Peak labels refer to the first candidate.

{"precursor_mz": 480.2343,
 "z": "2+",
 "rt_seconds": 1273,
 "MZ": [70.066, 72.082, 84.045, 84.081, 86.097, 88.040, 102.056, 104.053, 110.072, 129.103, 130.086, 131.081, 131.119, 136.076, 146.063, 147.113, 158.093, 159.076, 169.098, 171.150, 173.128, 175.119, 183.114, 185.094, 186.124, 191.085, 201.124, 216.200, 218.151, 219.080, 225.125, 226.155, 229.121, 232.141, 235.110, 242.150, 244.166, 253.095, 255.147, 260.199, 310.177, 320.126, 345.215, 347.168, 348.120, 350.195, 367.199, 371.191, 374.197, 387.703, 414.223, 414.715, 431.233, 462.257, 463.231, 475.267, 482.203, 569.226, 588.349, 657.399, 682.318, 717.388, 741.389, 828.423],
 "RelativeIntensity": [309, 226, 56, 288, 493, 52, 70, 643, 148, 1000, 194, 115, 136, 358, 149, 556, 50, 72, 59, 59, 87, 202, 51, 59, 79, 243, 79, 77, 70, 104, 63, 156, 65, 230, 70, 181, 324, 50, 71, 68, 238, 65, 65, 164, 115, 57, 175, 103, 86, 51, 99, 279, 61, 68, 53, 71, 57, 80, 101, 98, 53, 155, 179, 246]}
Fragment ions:
129.10	y1-H2O
104.05	Imm-M
147.11	y1
86.10	Imm-L/I
84.08	Imm-K-NH3
414.72	y8(2+)
828.42	y8
191.09	a2
130.09	y1-NH3
741.39	y7
110.07	Imm-H
219.08	b2
102.06	Imm-E
260.20	y2
84.05	Imm-E-H2O
Ranking:
1. MSGGTHELK, 0.95
Matched intensity: 45% | Bond coverage: 4 of 8 | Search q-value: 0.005 | Protein: RNA-binding protein, putative (Esi_0208_0011, D7FQT7) | Neutral mass: 958.454 Da | Cleavage: one end was not made by the enzyme

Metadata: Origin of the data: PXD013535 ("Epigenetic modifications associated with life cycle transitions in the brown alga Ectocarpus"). Organism: Ectocarpus siliculosus. Sample conditions: strain: Ec32; material: histones from isolated nuclei; extract: acid-extracted histones, SDS-PAGE gel band, protease digest. The peptides result from digestion with trypsin. These are HCD spectra acquired on Q Exactive HF-X.